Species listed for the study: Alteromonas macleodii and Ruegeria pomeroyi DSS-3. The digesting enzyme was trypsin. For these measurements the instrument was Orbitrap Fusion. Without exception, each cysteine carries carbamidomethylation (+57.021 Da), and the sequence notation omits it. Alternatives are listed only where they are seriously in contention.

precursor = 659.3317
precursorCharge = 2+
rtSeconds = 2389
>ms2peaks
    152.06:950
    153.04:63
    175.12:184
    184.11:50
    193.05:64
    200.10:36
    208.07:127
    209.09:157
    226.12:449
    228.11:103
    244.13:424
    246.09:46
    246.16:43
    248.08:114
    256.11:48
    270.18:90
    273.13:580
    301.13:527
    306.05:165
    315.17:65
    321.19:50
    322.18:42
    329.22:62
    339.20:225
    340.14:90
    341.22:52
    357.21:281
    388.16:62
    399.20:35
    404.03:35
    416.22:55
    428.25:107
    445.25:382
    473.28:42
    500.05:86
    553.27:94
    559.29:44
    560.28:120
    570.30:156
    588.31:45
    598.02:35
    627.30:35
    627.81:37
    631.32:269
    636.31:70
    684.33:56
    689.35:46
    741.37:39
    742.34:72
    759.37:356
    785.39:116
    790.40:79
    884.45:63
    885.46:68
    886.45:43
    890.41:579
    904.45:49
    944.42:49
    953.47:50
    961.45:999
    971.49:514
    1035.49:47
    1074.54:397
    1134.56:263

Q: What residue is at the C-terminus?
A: R, that is, arginine.

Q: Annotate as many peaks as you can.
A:
175.12,y1
246.16,y2
445.25,y4
560.28,y5
631.32,y6
759.37,y7
890.41,y8
961.45,y9
1074.54,y10
244.13,b2
357.21,b3
428.25,b4
559.29,b5
742.34,y7-17
944.42,y9-17
226.12,b2-18
339.20,b3-18
741.37,b7-17
329.22,a3
200.10,int. QA

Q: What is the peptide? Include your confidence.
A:
1. DKIAMQADAQAR | confident, 99%